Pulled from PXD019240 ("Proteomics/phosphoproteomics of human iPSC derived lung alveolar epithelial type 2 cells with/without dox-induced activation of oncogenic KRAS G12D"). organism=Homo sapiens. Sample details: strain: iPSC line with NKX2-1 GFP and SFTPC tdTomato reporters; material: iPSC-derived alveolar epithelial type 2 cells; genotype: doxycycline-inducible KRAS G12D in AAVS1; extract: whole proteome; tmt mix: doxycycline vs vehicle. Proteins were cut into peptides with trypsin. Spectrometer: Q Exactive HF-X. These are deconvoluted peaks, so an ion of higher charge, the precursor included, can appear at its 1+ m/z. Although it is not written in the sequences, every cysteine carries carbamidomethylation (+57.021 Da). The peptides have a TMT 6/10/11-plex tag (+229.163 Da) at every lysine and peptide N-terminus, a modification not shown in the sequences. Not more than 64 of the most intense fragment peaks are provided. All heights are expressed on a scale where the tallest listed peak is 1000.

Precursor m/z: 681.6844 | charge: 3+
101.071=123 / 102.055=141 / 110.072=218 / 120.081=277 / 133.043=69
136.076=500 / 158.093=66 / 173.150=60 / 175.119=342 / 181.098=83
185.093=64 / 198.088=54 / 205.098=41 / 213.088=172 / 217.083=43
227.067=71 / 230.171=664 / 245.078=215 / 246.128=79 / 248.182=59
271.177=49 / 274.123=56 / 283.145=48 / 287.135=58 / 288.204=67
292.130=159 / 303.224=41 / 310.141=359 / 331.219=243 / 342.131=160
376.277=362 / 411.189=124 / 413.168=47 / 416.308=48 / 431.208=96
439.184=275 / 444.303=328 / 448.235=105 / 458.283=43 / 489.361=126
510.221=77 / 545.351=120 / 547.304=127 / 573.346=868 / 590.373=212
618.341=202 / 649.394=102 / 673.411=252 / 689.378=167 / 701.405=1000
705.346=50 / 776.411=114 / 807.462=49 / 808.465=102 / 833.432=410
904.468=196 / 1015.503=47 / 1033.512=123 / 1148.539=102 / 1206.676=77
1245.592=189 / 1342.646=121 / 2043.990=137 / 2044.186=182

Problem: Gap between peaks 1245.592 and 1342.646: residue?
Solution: Peak-to-peak difference 97.054; matches proline (P), residue mass 97.053.

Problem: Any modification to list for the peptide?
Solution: No, none to report.

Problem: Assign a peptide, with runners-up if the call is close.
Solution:
- TLEQPPDEAGSAAVCLR (99%)

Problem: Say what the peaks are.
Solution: immonium Q 101.071, immonium E 102.055, immonium C(cam) 133.043, y1-NH3 158.093, y1 175.119, int. PD-CO 185.093, int. PD 213.088, int. DE-CO 217.083, int. DE-H2O 227.067, tag ion 230.171, int. DE 245.078, int. CL-CO 246.128, y2-NH3 271.177, int. CL 274.123, int. AGSA 287.135, y2 288.204, a1 303.224, int. PPD 310.141, b1 331.219, int. PDE 342.131, int. PDEA 413.168, a2 416.308, y3-NH3 431.208, int. PPDE 439.184, b2 444.303, y3 448.235, int. PPDEA 510.221, a3 545.351, y4 547.304, b3 573.346, y5 618.341, a4 673.411, y6 689.378, b4 701.405, y7 776.411, y8 833.432, y9 904.468, y10-H2O 1015.503, y10 1033.512, y11 1148.539, y12 1245.592, y13 1342.646

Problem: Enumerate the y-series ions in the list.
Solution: y1, y2, y3, y4, y5, y6, y7, y8, y9, y10, y11, y12 and y13.

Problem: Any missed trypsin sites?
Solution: No site was missed.